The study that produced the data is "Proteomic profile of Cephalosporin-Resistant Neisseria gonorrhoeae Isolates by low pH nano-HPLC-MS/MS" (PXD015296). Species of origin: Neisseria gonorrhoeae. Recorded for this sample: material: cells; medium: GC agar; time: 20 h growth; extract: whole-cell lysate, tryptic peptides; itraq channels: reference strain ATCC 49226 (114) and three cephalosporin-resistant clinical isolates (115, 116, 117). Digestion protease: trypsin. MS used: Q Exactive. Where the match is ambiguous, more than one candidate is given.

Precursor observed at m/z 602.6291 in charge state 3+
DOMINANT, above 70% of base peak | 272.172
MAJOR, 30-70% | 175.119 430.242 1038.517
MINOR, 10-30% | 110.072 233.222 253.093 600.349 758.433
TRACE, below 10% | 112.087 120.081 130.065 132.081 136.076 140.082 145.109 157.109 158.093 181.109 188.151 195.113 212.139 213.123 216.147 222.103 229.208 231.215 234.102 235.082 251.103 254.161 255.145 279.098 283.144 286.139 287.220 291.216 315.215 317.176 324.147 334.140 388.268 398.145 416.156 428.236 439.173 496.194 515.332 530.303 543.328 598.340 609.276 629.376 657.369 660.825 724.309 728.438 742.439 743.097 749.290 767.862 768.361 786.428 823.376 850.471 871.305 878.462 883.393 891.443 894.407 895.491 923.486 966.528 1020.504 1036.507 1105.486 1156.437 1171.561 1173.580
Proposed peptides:
  [+144.1021]-AVDLGWHDYFADPR [99%]
PTMs: an iTRAQ 4-plex tag on the N-terminus
Elemental formula: C81[13C]3H116N21[15N]O23
Error: +0.0 ppm
Intensity explained: 77%
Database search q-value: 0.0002
Explained peaks: y(1) +R (175.119) | y(2) +P (272.172) | y(6) (768.361) | y(7) +D (883.393) | b(1) +[+144.1021]-A (216.147) | b(2) +V (315.215) | b(3) +D (430.242) | b(4) +L (543.328) | b(5) +G (600.349) | b(6) +W (786.428) | b(7) +H (923.486) | b(8) +D (1038.517) | b(12)^2 (767.862) | y(1)-H2O (157.109) | y(1)-NH3 (158.093) | y(2)-H2O (254.161) | y(2)-NH3 (255.145) | b(8)-H2O (1020.504) | a(1) (188.151) | a(2) (287.220) | a(4) (515.332) | a(6) (758.433) | a(7) (895.491) | internal-DY-CO (251.103) | internal-HD (253.093) | internal-DY (279.098) | internal-DLG (286.139) | internal-WH (324.147) | internal-FAD (334.140) | internal-HDY (416.156) | internal-WHD (439.173) | internal-GWHD (496.194) | immonium H (110.072) | immonium R-NH3 (112.087) | immonium F (120.081) | immonium Y (136.076) | tag ion (145.109)